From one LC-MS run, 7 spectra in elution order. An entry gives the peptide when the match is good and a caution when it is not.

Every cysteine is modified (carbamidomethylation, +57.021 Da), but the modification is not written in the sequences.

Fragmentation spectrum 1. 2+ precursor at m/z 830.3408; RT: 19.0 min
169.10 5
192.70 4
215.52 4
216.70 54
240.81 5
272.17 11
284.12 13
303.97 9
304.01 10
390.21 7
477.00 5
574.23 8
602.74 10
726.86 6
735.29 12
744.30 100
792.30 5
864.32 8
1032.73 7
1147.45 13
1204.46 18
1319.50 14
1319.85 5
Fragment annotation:
169.10: internal PA
284.12: internal PAD
390.21: y4
574.23: y11++
602.74: y12++
735.29: y15-H2O++
744.30: y15++
864.32: y8
1147.45: y11
1204.46: y12
1319.50: y13
Suggested sequence: ATPADGPGEDEDDGASR 0.90

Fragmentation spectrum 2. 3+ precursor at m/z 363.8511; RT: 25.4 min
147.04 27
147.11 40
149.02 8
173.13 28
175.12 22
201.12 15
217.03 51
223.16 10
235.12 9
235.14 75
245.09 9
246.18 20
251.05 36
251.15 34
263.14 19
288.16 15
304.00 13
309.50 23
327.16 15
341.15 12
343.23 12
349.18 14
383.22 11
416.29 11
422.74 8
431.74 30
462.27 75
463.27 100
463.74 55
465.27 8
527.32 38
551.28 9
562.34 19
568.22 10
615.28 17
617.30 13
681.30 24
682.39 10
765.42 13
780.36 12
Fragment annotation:
147.11: y1
246.18: y2
309.50: y8+++
416.29: y4
431.74: y8-CH4SO++
463.74: y8++
682.39: y6
765.42: y7-CH4SO
780.36: b7-CH4SO
Suggested sequence: YPM[+15.9949]EHGIVK 0.90

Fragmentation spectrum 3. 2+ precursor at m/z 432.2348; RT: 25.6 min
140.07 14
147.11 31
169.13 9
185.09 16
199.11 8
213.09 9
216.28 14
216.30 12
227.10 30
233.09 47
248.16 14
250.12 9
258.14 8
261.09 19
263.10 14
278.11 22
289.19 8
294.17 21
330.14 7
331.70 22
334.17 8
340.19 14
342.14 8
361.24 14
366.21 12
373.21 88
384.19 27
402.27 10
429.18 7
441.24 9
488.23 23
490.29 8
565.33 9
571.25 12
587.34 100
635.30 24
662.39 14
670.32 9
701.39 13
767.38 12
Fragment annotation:
147.11: y1
289.19: y3
331.70: y6++
366.21: y7-H2O++
402.27: y4
565.33: y5
662.39: y6
Suggested sequence: GGSPYIAAK 0.90

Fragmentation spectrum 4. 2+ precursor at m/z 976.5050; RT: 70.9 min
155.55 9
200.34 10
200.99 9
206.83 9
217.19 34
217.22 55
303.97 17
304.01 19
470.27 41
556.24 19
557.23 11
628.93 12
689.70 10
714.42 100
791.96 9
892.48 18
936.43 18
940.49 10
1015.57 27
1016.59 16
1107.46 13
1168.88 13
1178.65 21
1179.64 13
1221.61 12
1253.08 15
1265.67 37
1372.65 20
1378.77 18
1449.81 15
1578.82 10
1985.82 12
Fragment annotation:
556.24: b6-H2O
557.23: b6-NH3
714.42: y7
1015.57: y10
1178.65: y11
1265.67: y12
1378.77: y13
1449.81: y14
1578.82: y15
Suggested sequence: GTNTEALSYSTLPGNVISK 0.90

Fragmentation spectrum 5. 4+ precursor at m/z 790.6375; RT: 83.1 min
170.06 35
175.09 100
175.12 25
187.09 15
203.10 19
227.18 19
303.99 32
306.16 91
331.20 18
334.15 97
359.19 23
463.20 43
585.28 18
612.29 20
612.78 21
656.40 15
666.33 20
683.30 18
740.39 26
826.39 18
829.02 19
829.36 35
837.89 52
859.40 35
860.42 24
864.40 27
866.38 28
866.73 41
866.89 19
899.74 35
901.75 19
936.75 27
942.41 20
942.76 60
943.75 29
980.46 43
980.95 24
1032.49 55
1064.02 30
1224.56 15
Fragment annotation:
175.12: y1
203.10: b2
306.16: y2
331.20: a4
359.19: b4
740.39: y6
Suggested sequence: TTGVVLDSGDGVTHAVPVYEGFAM[+15.9949]PHSIMR 0.60

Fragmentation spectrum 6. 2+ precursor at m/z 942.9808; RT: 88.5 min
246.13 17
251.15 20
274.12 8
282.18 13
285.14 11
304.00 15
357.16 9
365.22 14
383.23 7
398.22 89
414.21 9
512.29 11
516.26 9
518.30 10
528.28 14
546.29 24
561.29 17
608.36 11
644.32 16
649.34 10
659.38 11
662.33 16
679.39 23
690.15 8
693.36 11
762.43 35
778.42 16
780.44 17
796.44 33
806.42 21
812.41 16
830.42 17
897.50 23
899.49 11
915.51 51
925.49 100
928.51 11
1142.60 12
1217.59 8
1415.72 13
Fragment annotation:
246.13: a2
274.12: b2
806.42: y15++
928.51: y9
1142.60: y11
1415.72: y13
Suggested sequence: CLPVCIDVGTDNPALLK 0.90

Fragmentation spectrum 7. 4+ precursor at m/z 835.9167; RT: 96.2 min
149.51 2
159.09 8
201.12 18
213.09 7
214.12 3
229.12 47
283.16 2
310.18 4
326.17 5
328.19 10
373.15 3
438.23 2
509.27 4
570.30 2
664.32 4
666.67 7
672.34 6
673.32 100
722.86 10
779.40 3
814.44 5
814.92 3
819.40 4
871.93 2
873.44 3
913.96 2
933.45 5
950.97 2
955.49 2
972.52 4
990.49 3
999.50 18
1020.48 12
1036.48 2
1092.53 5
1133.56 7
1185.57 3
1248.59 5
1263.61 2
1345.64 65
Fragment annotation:
159.09: immonium W
214.12: b2
570.30: y5
814.44: y14++
873.44: b8
955.49: b9-NH3
972.52: b9
990.49: y18-NH3++
Suggested sequence: VNYQTGPIVWGEPGTNGQHAFYQLIHQGTK 0.60
Apparently also in the isolation window: DLVPDLSNFYAQYK [z=2] - b2 229.12, y2 310.18, b3 328.19, y3 438.23, y4 509.27, y5 672.34, y6 819.40, y7 933.45, y8 1020.48, y9 1133.56, y10 1248.59, y11 1345.64

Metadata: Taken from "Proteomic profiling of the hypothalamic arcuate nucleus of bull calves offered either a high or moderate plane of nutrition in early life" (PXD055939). The sample under study is from Bos taurus. Recorded for this sample: material: hypothalamic arcuate nucleus. Digestion protease: trypsin. Precursors were fragmented using HCD; instrument: Q Exactive HF.